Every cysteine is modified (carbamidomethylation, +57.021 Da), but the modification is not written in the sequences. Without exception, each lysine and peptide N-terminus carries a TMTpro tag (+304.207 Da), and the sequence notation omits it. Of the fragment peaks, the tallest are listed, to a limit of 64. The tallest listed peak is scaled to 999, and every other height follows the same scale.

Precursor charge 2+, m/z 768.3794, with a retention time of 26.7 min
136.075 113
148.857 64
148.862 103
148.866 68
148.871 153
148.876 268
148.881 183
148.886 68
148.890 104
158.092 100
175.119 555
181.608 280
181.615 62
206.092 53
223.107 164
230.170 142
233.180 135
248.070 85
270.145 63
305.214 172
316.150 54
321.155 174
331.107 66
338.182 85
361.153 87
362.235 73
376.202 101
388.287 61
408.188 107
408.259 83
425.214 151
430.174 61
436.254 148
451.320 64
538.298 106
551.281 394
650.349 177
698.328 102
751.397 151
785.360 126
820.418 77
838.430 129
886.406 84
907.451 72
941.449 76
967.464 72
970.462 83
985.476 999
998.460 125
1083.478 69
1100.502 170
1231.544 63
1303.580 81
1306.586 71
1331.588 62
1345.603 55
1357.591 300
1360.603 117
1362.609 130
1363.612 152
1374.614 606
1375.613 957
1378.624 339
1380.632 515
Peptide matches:
1) MDVTSCISYR, 99%
Mods: only the fixed ones; Monoisotopic mass: 1534.7444 Da; Share of listed intensity explained: 45%; Backbone bonds with an ion: 9 of 9; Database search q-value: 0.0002; Protein: Influenza virus NS1A-binding protein (IVNS1ABP, Q9Y6Y0); Organism: Homo sapiens; Order taken from the database: none
Peaks accounted for: y8+ = 985.476 | y1+ = 175.119 | b2+ = 551.281 | b3+ = 650.349 | y2-NH3+ = 321.155 | tag ion = 305.214 | y9+ = 1100.502 | b4+ = 751.397 | y3+ = 425.214 | b1+ = 436.254 | b5+ = 838.430 | y6+ = 785.360 | b6+ = 998.460 | Imm-Y = 136.075 | y3-NH3+ = 408.188 | y4+ = 538.298 | y5+ = 698.328 | y1-NH3+ = 158.092 | internal-SCI = 361.153 | y2+ = 338.182 | internal-SC = 248.070 | y7+ = 886.406 | a1+ = 408.259 | a6+ = 970.462 | b5-H2O+ = 820.418 | y8-H2O+ = 967.464 | y9-NH3+ = 1083.478 | internal-DVT = 316.150

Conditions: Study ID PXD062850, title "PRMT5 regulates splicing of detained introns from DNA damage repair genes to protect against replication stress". The sample was obtained from Homo sapiens. Sample details: material: Merkel cell carcinoma cells. The proteins had been digested by trypsin. Measured on Orbitrap Eclipse (HCD).